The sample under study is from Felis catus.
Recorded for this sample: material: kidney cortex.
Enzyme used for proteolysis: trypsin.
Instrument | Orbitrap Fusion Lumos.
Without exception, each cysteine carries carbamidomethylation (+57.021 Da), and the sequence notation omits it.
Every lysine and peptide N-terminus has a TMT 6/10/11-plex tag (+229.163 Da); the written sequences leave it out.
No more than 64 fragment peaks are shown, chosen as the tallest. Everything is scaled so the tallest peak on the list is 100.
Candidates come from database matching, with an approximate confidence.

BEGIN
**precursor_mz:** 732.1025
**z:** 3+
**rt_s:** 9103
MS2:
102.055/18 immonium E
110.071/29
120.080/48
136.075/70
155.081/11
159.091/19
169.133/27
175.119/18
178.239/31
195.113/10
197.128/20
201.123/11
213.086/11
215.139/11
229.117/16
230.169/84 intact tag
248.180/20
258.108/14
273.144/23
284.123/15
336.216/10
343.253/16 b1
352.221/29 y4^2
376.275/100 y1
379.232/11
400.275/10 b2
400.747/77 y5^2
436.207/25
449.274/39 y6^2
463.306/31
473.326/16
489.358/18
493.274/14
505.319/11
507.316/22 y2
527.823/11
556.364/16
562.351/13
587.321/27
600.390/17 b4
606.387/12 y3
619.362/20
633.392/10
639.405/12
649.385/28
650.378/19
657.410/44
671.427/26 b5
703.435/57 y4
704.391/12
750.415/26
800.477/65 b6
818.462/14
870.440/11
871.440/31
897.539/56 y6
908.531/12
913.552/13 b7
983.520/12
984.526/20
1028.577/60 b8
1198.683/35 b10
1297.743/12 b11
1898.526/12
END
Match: LGSIAEIDLGVPPPVMK
Confidence in the match: secure, 99%
Modified residues: only the fixed ones | Theoretical neutral mass: 2193.2849 Da | Matched intensity: 46% | From protein: Arsenite-resistance protein 2 (SRRT, A0ABI7W8R1) | Protein positions: 133-149 | Taxon: Felis catus | Observed mass: 2193.286 Da | Stretches of unproven order: S3-I4, L9-G10